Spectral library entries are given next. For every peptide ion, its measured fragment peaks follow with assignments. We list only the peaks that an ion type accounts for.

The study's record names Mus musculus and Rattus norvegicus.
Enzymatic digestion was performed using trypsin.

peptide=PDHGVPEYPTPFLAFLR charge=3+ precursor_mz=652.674
(110.0715,13%) (imm. H)
(120.0808,14%) (imm. F)
(136.0756,59%) (imm. Y)
(171.1133,28%) (int PT-CO)
(175.1184,14%) (y1)
(181.0977,8%) (int PT-H2O)
(199.1076,26%) (int PT)
(217.1338,22%) (int PF-CO)
(227.1021,18%) (int PE)
(245.1277,16%) (int PF)
(294.1543,5%) (int HGV)
(350.1455,9%) (b3)
(358.2111,8%) (int PFL)
(366.6668,7%) (b7 2+)
(389.1558,5%) (b4-H2O)
(390.1662,20%) (int PEY)
(407.1684,15%) (b4)
(409.1789,5%) (int DHGV)
(432.2572,23%) (y7 2+)
(435.2727,7%) (y3)
(478.2403,19%) (a5)
(488.2227,10%) (b5-H2O)
(506.2342,56%) (b5)
(506.3112,20%) (y4)
(576.3146,6%) (int PFLAF)
(619.3912,38%) (y5)
(732.3358,29%) (b7)
(766.4587,22%) (y6)
(863.5105,100%) (y7)
(895.3883,40%) (b8)
(964.5615,10%) (y8)
(1043.6013,11%) (y9-H2O)
(1061.6051,18%) (y9)
Estimated probability: 99%